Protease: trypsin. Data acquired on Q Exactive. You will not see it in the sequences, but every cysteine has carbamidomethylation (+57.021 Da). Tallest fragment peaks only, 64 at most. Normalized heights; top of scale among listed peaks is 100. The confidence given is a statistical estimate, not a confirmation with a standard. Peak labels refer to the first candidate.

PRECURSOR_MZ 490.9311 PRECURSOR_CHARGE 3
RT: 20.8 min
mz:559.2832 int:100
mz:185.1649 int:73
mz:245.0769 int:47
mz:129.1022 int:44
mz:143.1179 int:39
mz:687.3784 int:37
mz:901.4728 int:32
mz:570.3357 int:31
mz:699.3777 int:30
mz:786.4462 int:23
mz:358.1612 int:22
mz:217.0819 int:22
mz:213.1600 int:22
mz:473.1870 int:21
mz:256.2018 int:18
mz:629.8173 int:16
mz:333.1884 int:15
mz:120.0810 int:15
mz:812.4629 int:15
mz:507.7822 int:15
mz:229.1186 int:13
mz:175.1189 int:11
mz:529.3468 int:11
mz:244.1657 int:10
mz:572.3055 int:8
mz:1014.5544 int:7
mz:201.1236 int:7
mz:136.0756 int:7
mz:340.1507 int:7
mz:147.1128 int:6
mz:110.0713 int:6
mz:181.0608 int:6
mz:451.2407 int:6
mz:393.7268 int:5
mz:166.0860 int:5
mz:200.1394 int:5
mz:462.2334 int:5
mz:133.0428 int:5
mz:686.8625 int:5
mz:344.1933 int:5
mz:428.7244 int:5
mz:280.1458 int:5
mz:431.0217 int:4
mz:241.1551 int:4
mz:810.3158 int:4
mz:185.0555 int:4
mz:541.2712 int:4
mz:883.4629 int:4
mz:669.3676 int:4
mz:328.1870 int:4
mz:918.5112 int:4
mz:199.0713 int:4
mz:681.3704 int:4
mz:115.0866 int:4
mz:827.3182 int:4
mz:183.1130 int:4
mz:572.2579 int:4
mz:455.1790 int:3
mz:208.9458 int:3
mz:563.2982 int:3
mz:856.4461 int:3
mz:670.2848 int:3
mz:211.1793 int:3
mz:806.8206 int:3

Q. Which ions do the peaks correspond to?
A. [(175.12, "y1"), (333.19, "y3"), (462.23, "y4"), (559.28, "y5"), (280.15, "y5++"), (687.38, "y6"), (344.19, "y6++"), (786.45, "y7"), (393.73, "y7++"), (901.47, "y8"), (451.24, "y8++"), (1014.55, "y9"), (507.78, "y9++"), (572.31, "y10++"), (629.82, "y11++"), (213.16, "b2"), (328.19, "b3"), (541.27, "y5-H2O"), (669.37, "y6-H2O"), (883.46, "y8-H2O"), (563.30, "y10-H2O++"), (185.16, "a2"), (201.12, "internal ID-CO"), (217.08, "internal DE-CO"), (229.12, "internal ID"), (245.08, "internal DE"), (340.15, "internal IDE-H2O"), (358.16, "internal IDE"), (473.19, "internal DELD")]

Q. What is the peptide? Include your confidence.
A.
* VIDELDVKPEGTR - 99%

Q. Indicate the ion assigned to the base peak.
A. The ion at m/z 559.2832 is y5, corresponding to the last 5 residues (PEGTR), charge 1+.

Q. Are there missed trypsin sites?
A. None.

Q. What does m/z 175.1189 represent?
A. That's y1 at m/z 175.1189, in other words the last residue (R), charge 1+.